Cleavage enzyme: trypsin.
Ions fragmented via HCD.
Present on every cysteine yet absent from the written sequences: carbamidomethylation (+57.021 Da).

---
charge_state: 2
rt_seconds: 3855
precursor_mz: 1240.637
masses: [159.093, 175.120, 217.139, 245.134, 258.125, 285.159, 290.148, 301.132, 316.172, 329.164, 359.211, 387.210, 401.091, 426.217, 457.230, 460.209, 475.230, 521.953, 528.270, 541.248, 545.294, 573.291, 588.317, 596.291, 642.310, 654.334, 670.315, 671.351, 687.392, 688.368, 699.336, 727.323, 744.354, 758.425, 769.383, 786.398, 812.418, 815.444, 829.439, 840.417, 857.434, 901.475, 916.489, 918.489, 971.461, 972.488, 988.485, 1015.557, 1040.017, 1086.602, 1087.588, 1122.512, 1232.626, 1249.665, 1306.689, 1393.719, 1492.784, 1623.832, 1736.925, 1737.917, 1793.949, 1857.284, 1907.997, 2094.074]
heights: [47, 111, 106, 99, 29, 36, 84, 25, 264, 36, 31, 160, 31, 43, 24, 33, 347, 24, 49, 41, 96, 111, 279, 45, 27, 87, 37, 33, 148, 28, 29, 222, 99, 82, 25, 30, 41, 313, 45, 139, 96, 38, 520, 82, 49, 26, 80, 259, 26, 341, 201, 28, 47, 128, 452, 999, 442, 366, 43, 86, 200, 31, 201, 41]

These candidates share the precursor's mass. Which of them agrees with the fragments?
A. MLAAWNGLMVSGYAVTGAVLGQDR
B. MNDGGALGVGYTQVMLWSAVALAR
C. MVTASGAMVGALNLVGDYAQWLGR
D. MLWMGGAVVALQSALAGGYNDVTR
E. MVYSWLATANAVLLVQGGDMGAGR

A; MLAAWNGLMVSGYAVTGAVLGQDR. Matching the b and y ions to the spectrum gives 27 for A, 1 for B, 1 for C, 2 for D and 1 for E.

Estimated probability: 99%
What each peak is:
y1 175.120
y2 290.148
y4 475.230
y5 588.317
y6 687.392
y7 758.425
y8 815.444
y9 916.489
y10 1015.557
y11 1086.602
y12 1249.665
y13 1306.689
y14 1393.719
y15 1492.784
y16 1623.832
y16^2+ 812.418
y17 1736.925
y18 1793.949
y19 1907.997
y20 2094.074
b2 245.134
b3 316.172
b4 387.210
b5 573.291
b7 744.354
b8 857.434
b9 988.485
b6-NH3 670.315
b7-NH3 727.323
b8-NH3 840.417
b9-NH3 971.461
a2 217.139
a5 545.294
AW internal 258.125
NGL internal 285.159
WN internal 301.132
AAW internal 329.164
imm(W) 159.093
y17 M+1 1737.917